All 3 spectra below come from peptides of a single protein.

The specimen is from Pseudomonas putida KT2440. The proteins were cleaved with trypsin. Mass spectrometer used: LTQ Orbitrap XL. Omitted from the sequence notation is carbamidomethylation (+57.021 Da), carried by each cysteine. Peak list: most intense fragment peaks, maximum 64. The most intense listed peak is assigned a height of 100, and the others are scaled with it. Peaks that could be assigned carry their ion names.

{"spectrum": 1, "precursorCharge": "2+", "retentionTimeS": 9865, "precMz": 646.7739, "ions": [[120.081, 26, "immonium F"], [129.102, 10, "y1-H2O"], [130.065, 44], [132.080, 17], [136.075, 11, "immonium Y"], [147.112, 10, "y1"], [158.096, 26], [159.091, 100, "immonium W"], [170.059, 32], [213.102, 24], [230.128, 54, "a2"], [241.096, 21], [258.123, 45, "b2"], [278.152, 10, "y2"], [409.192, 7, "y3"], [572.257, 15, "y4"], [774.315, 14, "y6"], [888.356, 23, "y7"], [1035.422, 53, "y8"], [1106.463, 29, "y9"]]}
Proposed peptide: WAFNSDYMMK (secure, 99%)

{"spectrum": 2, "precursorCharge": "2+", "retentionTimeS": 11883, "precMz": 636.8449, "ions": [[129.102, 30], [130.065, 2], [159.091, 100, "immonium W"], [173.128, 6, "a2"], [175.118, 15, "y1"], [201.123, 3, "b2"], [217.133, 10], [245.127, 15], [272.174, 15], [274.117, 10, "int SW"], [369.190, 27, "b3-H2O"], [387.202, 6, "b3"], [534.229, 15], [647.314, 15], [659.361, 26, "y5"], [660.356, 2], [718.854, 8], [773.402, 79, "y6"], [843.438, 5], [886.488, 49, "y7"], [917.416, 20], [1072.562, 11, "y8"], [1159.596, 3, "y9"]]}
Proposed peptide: LSWLNGQWLR (secure, 99%)

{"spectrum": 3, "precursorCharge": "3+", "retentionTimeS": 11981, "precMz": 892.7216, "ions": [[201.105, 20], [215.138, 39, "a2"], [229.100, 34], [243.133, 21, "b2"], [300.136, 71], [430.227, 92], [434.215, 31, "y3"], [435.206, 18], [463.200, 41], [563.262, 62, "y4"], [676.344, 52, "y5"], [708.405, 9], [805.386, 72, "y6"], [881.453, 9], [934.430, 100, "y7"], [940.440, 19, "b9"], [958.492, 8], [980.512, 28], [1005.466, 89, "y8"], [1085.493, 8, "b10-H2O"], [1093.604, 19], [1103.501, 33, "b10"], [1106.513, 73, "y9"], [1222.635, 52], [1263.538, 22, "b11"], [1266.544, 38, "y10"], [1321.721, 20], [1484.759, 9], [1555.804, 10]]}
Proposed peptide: ELVDAGHAFYCFCTAEELEQMR (secure, 99%)

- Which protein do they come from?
  Glutamate--tRNA ligase (gltX, Q88LF6).

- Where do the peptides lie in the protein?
  ELVDAGHAFYCFCTAEELEQMR (97-118), LSWLNGQWLR (318-327), WAFNSDYMMK (341-350).

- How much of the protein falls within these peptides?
  9% of the protein: 42 of 493 residues.